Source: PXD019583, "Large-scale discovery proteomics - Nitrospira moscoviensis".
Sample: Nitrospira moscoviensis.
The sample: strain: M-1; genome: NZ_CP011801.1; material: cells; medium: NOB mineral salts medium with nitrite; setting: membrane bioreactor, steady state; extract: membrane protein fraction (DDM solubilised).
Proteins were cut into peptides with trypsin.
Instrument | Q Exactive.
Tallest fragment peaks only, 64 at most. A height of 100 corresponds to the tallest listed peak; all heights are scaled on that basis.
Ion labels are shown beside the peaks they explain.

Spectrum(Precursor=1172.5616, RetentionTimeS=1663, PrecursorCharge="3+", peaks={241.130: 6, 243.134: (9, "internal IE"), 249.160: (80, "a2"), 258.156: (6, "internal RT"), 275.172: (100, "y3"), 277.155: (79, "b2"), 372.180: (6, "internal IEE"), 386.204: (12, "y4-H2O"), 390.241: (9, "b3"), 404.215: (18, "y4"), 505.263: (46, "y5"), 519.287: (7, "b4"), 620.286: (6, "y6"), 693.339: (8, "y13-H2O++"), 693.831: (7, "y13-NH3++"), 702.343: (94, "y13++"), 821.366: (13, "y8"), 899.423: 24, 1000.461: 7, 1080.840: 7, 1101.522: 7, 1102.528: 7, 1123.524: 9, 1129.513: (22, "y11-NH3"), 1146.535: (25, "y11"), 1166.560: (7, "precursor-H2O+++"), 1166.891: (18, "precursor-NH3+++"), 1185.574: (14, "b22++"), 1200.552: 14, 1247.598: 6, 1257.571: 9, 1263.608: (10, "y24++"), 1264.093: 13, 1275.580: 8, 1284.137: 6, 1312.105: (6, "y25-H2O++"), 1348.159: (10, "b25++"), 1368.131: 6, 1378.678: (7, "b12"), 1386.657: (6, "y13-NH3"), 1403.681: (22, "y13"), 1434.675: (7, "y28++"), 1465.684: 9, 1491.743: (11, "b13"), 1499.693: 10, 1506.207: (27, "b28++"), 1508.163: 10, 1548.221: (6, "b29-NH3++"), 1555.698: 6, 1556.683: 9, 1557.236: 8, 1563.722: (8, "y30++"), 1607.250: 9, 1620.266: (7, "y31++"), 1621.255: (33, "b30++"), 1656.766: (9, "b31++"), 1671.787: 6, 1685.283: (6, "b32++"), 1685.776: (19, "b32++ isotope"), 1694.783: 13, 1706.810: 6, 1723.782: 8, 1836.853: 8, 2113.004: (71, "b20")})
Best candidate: YLIEEGGIDRTMISAGGYADTRPVESNDTEAGK 99%
PTMs: none | Molecular formula: C148H235N41O56S | Theoretical neutral mass: 3514.6522 Da | Precursor error: +3.1 ppm | Bonds covered: 16 of 32 | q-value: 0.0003 | Protein: OmpA-like domain-containing protein (NITMOv2_2507, A0A0K2GD97) | Protein positions: 458-490 | Order taken from the database: Y1-L2, G6-D9, R10-M12, S14-D20, T21-R22, P23-E25, S26-N27